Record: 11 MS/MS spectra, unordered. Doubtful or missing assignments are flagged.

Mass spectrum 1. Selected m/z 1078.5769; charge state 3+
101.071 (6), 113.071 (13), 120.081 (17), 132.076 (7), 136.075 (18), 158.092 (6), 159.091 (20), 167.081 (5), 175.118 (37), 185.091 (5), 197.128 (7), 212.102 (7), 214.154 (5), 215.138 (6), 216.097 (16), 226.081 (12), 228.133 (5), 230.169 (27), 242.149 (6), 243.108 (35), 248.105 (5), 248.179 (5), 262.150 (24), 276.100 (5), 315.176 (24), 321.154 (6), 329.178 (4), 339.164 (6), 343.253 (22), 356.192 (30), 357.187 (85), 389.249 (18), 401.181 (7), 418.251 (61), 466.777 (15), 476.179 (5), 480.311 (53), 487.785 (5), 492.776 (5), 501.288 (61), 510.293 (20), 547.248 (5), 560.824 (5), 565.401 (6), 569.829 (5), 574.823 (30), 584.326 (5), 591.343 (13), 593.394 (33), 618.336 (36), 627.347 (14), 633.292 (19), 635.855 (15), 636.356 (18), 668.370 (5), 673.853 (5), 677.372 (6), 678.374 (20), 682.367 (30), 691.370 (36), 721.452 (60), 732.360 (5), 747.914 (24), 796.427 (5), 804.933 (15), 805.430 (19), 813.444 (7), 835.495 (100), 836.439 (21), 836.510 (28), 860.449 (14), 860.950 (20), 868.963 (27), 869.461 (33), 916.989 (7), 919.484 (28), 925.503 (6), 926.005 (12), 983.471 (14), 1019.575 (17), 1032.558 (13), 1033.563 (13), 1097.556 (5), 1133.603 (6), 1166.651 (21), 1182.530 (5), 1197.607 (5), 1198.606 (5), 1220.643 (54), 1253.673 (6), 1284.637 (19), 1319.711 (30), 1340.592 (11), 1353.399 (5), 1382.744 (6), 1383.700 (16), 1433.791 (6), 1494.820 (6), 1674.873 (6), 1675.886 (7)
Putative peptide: [+229.1629]-LHIQNPSFSQINQLVSTIM[+15.9949]SASTTTLR at M+1
Probability: 0.98
Formula: C137[13C]4H235N38[15N]O45S; Calculated monoisotopic mass: 3231.7125 Da; Intensity explained: 76%; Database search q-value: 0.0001
Matched peaks: imm(Q) at 101.071, imm(F) at 120.081, y1-17 at 158.092, internal PS-18 at 167.081, y1 at 175.118, internal PS at 185.091, internal TI-18 at 197.128, internal NP at 212.102, internal IQ-28 at 214.154, internal TI at 215.138, internal SQ at 216.097, internal IN at 228.133, tag ion at 230.169, internal IQ at 242.149, internal QN at 243.108, internal SQI at 329.178, b1 at 343.253, internal IQN at 356.192, y3 at 389.249, b5^2+ at 418.251, b6^2+ at 466.777, b2 at 480.311, b7-18^2+ at 501.288, b7^2+ at 510.293, internal PSFSQ at 547.248, a3 at 565.401, b8-18^2+ at 574.823, y5 at 591.343, b3 at 593.394, b9-18^2+ at 618.336, b9^2+ at 627.347, y6 at 678.374, b10-18^2+ at 682.367, b10^2+ at 691.370, b4 at 721.452, b11^2+ at 747.914, b12-17^2+ at 796.427, b12^2+ at 804.933, b12^2+ 13C at 805.430, b5 at 835.495, y8 at 836.439, b13-17^2+ at 860.449, y16-18^2+ at 860.950, b13^2+ at 868.963, b13^2+ 13C at 869.461, b14-17^2+ at 916.989, y9-64 at 919.484, b14^2+ at 925.503, b14^2+ 13C at 926.005, y9 at 983.471, b7 at 1019.575, y10-64 at 1032.558, y10-64 13C at 1033.563, y11-64 at 1133.603, b8 at 1166.651, y11 at 1197.607, y11 13C at 1198.606, y12-64 at 1220.643, b9 at 1253.673, y12 at 1284.637, y13-64 at 1319.711, y13 at 1383.700, b11 at 1494.820

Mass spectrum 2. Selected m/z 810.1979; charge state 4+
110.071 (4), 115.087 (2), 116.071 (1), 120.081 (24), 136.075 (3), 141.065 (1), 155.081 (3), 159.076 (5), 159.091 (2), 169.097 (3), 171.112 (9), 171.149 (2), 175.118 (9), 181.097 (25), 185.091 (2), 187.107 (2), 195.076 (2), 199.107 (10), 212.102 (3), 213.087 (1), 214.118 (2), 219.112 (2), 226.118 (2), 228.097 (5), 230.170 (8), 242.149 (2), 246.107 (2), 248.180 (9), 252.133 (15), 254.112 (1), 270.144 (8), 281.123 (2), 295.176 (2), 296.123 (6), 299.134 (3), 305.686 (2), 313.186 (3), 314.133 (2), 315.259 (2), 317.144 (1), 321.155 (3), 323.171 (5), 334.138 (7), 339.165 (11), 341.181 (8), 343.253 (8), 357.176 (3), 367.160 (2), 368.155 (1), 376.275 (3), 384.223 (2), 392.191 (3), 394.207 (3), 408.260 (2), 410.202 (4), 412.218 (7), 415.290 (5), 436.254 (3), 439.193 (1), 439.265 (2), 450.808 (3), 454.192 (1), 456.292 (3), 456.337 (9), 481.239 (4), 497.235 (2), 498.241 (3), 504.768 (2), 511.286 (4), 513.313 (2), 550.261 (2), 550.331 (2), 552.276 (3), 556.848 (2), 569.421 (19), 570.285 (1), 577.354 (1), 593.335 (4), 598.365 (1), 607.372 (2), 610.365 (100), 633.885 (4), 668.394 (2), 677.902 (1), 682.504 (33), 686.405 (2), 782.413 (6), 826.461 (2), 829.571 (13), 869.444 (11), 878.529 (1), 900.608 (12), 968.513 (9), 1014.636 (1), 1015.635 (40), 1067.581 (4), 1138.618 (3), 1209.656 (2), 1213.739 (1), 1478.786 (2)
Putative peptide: [+229.1629]-LLLLFADPTASASASAPTAAAVVSGDPGPALR at M+1
Probability: 0.99
Formula: C142[13C]4H239N36[15N]O45; Calculated monoisotopic mass: 3235.7655 Da; Intensity explained: 80%; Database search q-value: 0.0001; From protein: Lysine-specific demethylase 3B (Kdm3b, Q6ZPY7); Protein's organism: Mus musculus
Matched peaks: imm(F) at 120.081, internal AS-18 at 141.065, internal PG at 155.081, internal AS at 159.076, internal AP at 169.097, internal AV at 171.112, y1 at 175.118, internal PT-18 at 181.097, internal DP-28 at 185.091, internal VS at 187.107, internal PT at 199.107, internal DP at 213.087, internal AAA at 214.118, internal FA at 219.112, internal GPA at 226.118, internal SAS-18 at 228.097, tag ion at 230.170, internal AAV at 242.149, internal SAS at 246.107, internal PGP at 252.133, internal PTA at 270.144, internal DPT-18 at 296.123, y6^2+ at 305.686, internal AAAV at 313.186, internal DPT at 314.133, a1 at 315.259, internal ASAS at 317.144, internal PGPA at 323.171, internal FAD at 334.138, internal APTA at 341.181, b1 at 343.253, internal PTAS at 357.176, internal DPGP at 367.160, internal PTAAA at 412.218, internal PGPAL at 436.254, y4-17 at 439.265, y4 at 456.292, b2 at 456.337, internal PTAAAV at 511.286, y5 at 513.313, b3 at 569.421, y6-17 at 593.335, y6 at 610.365, b4 at 682.504, y8 at 782.413, b5 at 829.571, y9 at 869.444, b6 at 900.608, y10 at 968.513, b7 at 1015.635, y11 at 1067.581, y12 at 1138.618, y13 at 1209.656, b9 at 1213.739, y16 at 1478.786

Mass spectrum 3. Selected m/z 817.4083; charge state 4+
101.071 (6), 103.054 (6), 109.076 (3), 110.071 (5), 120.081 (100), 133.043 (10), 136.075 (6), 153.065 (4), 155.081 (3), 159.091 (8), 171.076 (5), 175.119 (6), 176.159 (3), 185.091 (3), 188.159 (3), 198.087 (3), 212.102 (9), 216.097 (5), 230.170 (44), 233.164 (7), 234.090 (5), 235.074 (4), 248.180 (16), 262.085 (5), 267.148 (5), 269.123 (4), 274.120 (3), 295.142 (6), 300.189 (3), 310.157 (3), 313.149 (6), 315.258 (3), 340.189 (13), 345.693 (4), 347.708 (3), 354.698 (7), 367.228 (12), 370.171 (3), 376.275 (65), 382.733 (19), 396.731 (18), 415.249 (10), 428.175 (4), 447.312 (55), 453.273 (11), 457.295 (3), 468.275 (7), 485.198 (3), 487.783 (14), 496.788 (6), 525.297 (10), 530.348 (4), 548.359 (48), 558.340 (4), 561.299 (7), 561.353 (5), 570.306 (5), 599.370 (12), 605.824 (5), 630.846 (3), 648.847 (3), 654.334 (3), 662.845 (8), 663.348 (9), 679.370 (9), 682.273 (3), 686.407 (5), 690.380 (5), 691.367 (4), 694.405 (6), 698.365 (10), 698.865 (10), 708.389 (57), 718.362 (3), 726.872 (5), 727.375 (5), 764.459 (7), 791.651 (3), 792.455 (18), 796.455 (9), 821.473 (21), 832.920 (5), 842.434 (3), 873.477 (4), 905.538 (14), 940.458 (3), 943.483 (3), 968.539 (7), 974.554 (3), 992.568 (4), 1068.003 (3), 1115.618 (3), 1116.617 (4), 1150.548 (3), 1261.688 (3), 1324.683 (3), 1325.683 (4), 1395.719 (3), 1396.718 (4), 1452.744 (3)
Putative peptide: [+229.1629]-HTGPGILSM[+15.9949]ANAGPNTN[+0.9840]GSQFFIC[+57.0215]TAK[+229.1629]
Probability: 0.55
Next best: [+229.1629]-HTGPGILSM[+15.9949]ANAGPN[+0.9840]TNGSQFFIC[+57.0215]TAK[+229.1629] (0.40)
The peaks do not settle the modification site.
From protein: Peptidyl-prolyl cis-trans isomerase A (Ppia, P17742); Protein's organism: Mus musculus
Matched peaks, taking the likeliest candidate: imm(Q) at 101.071, imm(H) at 110.071, imm(F) at 120.081, imm(C(cam)) at 133.043, internal GP at 155.081, internal NT-18 at 198.087, internal PN at 212.102, internal NT at 216.097, tag ion at 230.170, internal C[+57.0215]T-28 at 234.090, internal SM[+15.9949] at 235.074, internal C[+57.0215]T at 262.085, internal FF-28 at 267.148, internal GPN at 269.123, internal IC[+57.0215] at 274.120, internal FF at 295.142, internal PNT at 313.149, b5^2+ at 340.189, y4-18^2+ at 345.693, y4^2+ at 354.698, b1 at 367.228, internal GPNT at 370.171, y1 at 376.275, b6^2+ at 396.731, internal PNTN[+0.9840] at 428.175, y2 at 447.312, b7^2+ at 453.273, b2 at 468.275, internal PNTN[+0.9840]G at 485.198, b8-18^2+ at 487.783, b8^2+ at 496.788, b3 at 525.297, y3-18 at 530.348, y3 at 548.359, b9-18^2+ at 561.299, b9^2+ at 570.306, b10^2+ at 605.824, b11-17^2+ at 654.334, b11^2+ at 662.845, b11^2+ 13C at 663.348, b5 at 679.370, y4-18 at 690.380, y4-17 at 691.367, b12^2+ at 698.365, b12^2+ 13C at 698.865, y4 at 708.389, b13-17^2+ at 718.362, b13^2+ at 726.872, b13^2+ 13C at 727.375, a6 at 764.459, b6 at 792.455, y5 at 821.473, b7 at 905.538, b17^2+ at 940.458, y6 at 968.539, b8-18 at 974.554, b8 at 992.568, b20-17^2+ at 1068.003, y7 at 1115.618, y7 13C at 1116.617, b11 at 1324.683, b11 13C at 1325.683, b12 at 1395.719, b12 13C at 1396.718, b13 at 1452.744

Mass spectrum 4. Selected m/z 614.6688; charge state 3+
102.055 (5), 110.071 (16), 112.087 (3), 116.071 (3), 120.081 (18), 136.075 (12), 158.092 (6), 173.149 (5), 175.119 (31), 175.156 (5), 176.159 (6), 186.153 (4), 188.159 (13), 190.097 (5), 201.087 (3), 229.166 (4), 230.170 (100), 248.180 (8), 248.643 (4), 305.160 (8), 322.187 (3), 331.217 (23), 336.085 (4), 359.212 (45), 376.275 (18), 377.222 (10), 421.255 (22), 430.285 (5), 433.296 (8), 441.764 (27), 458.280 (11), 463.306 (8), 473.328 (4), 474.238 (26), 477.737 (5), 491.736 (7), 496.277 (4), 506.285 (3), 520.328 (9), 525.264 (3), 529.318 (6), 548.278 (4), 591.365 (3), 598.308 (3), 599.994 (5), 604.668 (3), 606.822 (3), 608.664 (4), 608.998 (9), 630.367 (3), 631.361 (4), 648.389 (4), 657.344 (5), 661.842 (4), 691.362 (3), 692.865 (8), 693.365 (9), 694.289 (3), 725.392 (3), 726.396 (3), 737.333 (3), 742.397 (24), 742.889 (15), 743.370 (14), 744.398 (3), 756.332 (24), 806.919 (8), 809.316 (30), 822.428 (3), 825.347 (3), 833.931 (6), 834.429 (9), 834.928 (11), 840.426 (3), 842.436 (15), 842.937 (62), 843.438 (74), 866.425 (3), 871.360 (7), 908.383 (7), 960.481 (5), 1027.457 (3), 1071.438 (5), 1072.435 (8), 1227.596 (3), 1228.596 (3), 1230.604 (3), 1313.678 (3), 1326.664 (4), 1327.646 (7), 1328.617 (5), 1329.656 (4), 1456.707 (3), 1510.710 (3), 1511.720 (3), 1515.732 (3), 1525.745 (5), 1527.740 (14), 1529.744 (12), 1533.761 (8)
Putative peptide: unassigned

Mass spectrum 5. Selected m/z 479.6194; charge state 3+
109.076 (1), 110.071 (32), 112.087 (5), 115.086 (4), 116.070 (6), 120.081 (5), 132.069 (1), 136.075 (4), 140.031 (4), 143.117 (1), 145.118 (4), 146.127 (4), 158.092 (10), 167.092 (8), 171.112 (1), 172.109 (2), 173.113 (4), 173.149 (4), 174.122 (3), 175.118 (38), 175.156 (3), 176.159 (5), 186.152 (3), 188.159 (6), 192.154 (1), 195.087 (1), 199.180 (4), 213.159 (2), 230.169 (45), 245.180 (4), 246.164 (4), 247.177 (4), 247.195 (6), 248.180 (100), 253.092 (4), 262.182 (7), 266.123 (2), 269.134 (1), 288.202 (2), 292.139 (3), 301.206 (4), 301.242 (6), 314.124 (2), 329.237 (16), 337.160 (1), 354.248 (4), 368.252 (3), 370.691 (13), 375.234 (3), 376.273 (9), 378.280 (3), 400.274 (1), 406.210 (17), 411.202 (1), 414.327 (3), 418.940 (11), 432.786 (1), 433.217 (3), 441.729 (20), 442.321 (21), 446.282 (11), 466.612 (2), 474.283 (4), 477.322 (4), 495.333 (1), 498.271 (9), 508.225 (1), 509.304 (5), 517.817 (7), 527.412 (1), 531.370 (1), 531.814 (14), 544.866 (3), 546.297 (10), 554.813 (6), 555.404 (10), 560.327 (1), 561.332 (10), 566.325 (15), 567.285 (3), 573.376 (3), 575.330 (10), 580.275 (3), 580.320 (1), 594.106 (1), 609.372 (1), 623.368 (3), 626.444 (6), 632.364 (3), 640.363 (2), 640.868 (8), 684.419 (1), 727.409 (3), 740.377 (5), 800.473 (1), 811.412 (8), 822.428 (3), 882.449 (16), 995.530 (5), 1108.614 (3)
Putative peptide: [+229.1629]-VLIAAH[+57.0215]GNSLR
Probability: 0.75
Matched peaks: imm(H) at 110.071, imm(R-17) at 112.087, y1-17 at 158.092, y1 at 175.118, tag ion at 230.169, internal AH[+57.0215] at 266.123, y2 at 288.202, a1 at 301.242, b1 at 329.237, internal AAH[+57.0215] at 337.160, y6^2+ at 370.691, y3 at 375.234, y7^2+ at 406.210, a2 at 414.327, y8-17^2+ at 433.217, y8^2+ at 441.729, b2 at 442.321, b6^2+ at 446.282, y9^2+ at 498.271, a3 at 527.412, b8^2+ at 531.814, y5 at 546.297, y10^2+ at 554.813, b3 at 555.404, b9-18^2+ at 566.325, b9^2+ at 575.330, b4 at 626.444, y6 at 740.377, y7 at 811.412, y8 at 882.449, y9 at 995.530, y10 at 1108.614

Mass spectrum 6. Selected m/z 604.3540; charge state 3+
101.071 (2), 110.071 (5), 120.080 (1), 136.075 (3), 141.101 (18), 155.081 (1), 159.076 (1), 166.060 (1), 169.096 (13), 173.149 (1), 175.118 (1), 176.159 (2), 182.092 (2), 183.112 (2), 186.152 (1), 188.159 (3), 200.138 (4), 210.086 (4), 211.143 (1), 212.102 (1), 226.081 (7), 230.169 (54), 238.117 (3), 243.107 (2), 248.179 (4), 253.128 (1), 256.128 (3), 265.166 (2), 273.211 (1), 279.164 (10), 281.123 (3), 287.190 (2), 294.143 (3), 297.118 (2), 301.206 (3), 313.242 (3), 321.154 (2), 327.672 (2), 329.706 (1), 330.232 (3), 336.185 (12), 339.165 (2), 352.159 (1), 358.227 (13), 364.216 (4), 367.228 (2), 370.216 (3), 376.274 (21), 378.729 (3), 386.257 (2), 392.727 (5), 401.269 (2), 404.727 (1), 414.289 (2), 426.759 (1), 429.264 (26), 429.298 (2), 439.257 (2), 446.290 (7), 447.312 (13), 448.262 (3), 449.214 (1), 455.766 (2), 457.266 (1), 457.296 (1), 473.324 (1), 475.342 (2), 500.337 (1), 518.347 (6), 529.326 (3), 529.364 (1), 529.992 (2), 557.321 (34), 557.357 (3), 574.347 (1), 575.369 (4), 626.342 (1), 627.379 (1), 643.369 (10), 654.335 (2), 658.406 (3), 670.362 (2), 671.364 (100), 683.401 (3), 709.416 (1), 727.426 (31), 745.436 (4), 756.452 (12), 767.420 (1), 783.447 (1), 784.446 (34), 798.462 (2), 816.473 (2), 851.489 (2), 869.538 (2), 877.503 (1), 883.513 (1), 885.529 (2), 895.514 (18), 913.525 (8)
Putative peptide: unidentified

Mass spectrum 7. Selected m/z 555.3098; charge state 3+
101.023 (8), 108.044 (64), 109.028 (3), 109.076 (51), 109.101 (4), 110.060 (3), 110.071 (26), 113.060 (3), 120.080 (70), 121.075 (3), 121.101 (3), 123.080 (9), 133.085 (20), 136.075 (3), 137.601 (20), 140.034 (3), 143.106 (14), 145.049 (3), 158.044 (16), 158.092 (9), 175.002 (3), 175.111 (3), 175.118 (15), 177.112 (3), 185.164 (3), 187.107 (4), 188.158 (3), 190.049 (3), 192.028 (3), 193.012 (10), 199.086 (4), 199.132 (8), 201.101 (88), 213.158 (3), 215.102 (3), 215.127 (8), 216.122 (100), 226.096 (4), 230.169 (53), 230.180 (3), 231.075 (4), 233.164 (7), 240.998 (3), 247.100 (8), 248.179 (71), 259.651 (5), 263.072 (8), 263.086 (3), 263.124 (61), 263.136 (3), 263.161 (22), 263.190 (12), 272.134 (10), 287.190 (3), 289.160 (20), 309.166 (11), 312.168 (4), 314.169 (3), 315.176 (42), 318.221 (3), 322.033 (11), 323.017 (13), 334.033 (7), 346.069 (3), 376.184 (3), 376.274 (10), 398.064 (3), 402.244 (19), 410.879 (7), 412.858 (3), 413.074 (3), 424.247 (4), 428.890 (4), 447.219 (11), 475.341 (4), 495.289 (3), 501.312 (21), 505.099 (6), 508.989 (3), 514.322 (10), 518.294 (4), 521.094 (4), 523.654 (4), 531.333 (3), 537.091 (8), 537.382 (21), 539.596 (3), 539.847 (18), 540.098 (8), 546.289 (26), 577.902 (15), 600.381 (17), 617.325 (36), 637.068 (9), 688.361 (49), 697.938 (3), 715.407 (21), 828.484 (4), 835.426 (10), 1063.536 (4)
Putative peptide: [+229.1629]-GC[+57.0215]VAAFLDVVIGGR at M+1
Probability: 0.99
Formula: C71[13C]4H124N19[15N]O20S; Calculated monoisotopic mass: 1661.9126 Da; Intensity explained: 30%; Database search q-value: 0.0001; From protein: GTPase-activating protein and VPS9 domain-containing protein 1 (Gapvd1, Q6PAR5); Protein's organism: Mus musculus
Matched peaks: imm(F) at 120.080, y1-17 at 158.092, y1 at 175.118, tag ion at 230.169, y3-17 at 272.134, b1 at 287.190, y3 at 289.160, internal DVV at 314.169, internal FLD at 376.184, y4 at 402.244, b2 at 447.219, y5 at 501.312, a3 at 518.294, b3 at 546.289, y6 at 600.381, b4 at 617.325, b5 at 688.361, y7 at 715.407, y8 at 828.484, b6 at 835.426, b8 at 1063.536

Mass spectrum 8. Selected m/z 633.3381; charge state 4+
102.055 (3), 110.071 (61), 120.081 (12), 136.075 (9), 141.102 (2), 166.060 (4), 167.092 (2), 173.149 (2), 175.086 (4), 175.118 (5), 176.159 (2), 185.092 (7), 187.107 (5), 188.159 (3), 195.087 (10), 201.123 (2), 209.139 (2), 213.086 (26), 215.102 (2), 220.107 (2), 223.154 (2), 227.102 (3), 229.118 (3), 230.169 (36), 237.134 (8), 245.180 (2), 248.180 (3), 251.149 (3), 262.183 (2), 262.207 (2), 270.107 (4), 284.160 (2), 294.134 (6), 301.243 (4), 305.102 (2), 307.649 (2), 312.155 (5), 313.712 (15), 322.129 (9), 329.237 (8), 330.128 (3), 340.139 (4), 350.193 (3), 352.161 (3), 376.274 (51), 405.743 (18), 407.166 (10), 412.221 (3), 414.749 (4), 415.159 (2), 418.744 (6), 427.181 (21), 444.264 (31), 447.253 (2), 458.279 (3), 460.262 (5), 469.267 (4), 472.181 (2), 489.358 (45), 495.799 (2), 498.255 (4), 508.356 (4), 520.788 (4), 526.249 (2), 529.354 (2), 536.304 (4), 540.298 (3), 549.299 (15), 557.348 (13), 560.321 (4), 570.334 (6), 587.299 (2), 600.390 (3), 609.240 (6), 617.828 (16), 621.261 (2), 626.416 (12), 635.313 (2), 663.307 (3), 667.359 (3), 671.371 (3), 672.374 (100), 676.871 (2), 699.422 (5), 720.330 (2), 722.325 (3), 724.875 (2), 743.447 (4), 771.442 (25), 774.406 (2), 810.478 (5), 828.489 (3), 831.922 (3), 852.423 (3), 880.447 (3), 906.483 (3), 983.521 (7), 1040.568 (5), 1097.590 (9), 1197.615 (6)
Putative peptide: [+229.1629]-VDIDVPDVDVHGPDW[+15.9949]HLK[+229.1629]
Probability: 0.90
Formula: C109[13C]8H178N26[15N]2O34; Calculated monoisotopic mass: 2529.3269 Da; Intensity explained: 78%; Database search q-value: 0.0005; From protein: AHNAK nucleoprotein (Ahnak, E9Q616); Protein's organism: Mus musculus
Matched peaks: imm(H) at 110.071, internal HG-28 at 167.092, internal PD-28 at 185.092, internal DV-28 at 187.107, internal HG at 195.087, internal DI-28 at 201.123, internal VH-28 at 209.139, internal PD at 213.086, internal DV at 215.102, internal HL-28 at 223.154, internal DI at 229.118, tag ion at 230.169, internal VH at 237.134, y2^2+ at 245.180, internal HL at 251.149, internal GPD at 270.107, a1 at 301.243, internal DVP at 312.155, y3^2+ at 313.712, b1 at 329.237, internal DVD at 330.128, internal W[+15.9949]H at 340.139, internal DVH at 352.161, y1 at 376.274, internal HGPD at 407.166, y8^3+ at 412.221, y4^2+ at 414.749, internal PDW[+15.9949] at 415.159, internal DVPD at 427.181, b2 at 444.264, internal GPDW[+15.9949] at 472.181, y2 at 489.358, y6^2+ at 520.788, internal PDVDV at 526.249, a3 at 529.354, y7-18^2+ at 540.298, y7^2+ at 549.299, b3 at 557.348, y13^3+ at 587.299, y8^2+ at 617.828, y3 at 626.416, internal PDVDVH at 663.307, y9^2+ at 667.359, b4 at 672.374, y10^2+ at 724.875, a5 at 743.447, b5 at 771.442, y11^2+ at 774.406, y4-18 at 810.478, y4 at 828.489, y12^2+ at 831.922, y13^2+ at 880.447, b7 at 983.521, y6 at 1040.568, y7 at 1097.590, b9 at 1197.615

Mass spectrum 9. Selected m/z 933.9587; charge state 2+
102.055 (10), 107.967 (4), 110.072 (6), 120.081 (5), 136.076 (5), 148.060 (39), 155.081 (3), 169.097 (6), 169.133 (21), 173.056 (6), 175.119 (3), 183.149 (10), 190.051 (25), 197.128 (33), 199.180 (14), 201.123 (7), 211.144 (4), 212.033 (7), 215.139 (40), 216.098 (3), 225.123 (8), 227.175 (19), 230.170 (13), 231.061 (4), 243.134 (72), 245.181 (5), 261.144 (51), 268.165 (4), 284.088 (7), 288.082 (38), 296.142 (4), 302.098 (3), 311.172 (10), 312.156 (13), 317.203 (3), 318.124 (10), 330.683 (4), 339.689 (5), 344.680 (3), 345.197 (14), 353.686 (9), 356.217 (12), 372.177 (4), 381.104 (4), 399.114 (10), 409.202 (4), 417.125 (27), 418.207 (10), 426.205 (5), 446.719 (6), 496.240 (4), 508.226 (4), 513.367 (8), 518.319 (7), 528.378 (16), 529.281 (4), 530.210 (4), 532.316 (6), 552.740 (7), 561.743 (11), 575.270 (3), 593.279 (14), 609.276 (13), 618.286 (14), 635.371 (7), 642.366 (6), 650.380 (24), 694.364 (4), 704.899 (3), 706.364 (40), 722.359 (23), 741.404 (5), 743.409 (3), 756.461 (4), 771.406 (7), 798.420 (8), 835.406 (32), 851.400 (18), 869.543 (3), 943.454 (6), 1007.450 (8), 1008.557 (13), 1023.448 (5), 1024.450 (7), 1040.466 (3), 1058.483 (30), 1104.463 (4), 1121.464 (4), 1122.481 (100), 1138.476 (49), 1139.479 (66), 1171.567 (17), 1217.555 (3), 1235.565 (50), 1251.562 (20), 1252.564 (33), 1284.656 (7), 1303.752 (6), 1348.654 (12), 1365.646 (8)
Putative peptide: [+229.1629]-DM[+31.9898]TLEGDDLILEIE
Probability: 0.90
Formula: C76[13C]4H132N15[15N]O32S; Calculated monoisotopic mass: 1865.9019 Da; Intensity explained: 36%; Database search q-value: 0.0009
Matched peaks: imm(E) at 102.055, y1 at 148.060, tag ion at 230.170, y2-18 at 243.134, y2 at 261.144, internal EGD-18 at 284.088, internal GDD at 288.082, internal EGD at 302.098, a1 at 317.203, b1 at 345.197, internal ILE at 356.217, y3-18 at 372.177, internal EGDD at 417.125, b2 at 508.226, b3 at 609.276, a4 at 694.364, b4 at 722.359, b5 at 851.400, b7 at 1023.448, b8 at 1138.476, b8 13C at 1139.479, b9 at 1251.562

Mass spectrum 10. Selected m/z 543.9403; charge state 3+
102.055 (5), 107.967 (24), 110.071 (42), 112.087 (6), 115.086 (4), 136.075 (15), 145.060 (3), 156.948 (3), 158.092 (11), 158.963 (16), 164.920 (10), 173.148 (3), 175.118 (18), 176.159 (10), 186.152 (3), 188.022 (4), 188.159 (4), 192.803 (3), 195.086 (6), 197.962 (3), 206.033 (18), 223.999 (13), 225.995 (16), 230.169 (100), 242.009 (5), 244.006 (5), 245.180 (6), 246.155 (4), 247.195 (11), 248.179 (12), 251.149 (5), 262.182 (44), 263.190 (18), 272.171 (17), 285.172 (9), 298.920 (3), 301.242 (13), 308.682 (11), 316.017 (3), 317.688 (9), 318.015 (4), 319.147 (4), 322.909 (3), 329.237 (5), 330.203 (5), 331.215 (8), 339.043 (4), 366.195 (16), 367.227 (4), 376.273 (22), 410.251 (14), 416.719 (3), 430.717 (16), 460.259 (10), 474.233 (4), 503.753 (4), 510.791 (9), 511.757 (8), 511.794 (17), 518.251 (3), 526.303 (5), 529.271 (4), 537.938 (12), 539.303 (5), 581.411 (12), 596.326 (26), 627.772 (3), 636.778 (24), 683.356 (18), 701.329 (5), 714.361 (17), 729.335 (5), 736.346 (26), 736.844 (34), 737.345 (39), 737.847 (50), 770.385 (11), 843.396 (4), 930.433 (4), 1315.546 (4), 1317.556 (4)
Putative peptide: [+229.1629]-TERDESSGM[+31.9898]K[+229.1629]
Probability: 0.90
Formula: C59[13C]8H114N16[15N]2O26S; Calculated monoisotopic mass: 1628.8081 Da; Intensity explained: 30%; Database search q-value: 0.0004; From protein: Phosphatidylinositol 3,4,5-trisphosphate 5-phosphatase 1 (Inpp5d, Q9ES52); Protein's organism: Mus musculus
Matched peaks: imm(E) at 102.055, imm(R-17) at 112.087, tag ion at 230.169, b3^2+ at 308.682, b1 at 331.215, b4^2+ at 366.195, y1 at 376.273, b5^2+ at 430.717, b2 at 460.259, b6^2+ at 474.233, precursor-18^3+ at 537.938, y2 at 539.303, y3 at 596.326, b9^2+ at 627.772, y4 at 683.356, b4-17 at 714.361, y5 at 770.385, b5-17 at 843.396, b6-17 at 930.433

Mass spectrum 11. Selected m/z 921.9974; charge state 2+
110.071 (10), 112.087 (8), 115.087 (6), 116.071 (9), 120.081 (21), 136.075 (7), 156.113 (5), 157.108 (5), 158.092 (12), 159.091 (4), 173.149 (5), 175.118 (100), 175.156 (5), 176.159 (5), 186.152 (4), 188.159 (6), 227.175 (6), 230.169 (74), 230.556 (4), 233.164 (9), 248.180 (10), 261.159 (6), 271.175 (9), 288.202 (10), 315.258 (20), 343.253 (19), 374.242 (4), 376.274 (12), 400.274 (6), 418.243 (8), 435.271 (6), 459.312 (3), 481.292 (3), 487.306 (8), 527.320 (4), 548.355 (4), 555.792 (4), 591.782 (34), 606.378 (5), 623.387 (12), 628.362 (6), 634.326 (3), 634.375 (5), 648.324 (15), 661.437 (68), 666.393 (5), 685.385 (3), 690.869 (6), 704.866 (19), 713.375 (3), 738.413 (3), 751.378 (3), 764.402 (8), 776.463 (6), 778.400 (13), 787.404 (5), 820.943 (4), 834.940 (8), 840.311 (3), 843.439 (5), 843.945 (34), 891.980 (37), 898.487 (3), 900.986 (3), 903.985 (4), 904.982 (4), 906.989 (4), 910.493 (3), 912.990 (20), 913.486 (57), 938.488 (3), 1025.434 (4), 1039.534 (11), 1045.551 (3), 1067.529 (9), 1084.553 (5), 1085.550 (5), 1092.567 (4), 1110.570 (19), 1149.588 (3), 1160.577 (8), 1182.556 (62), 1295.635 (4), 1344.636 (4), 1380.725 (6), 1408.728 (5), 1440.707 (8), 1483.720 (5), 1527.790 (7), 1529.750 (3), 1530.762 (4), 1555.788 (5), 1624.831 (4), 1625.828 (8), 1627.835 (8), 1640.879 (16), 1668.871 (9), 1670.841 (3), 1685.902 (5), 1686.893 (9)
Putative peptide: not identified

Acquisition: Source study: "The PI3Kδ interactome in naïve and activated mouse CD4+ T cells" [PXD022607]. The sample derives from Mus musculus. Sample details: material: CD4+ T cell blasts; extract: streptavidin affinity purification; mixed: p110δ-AviTag vs control pull-down, unstimulated vs TCR-stimulated. The proteins were cleaved with trypsin. Note that the data were acquired on Q Exactive Plus with HCD fragmentation.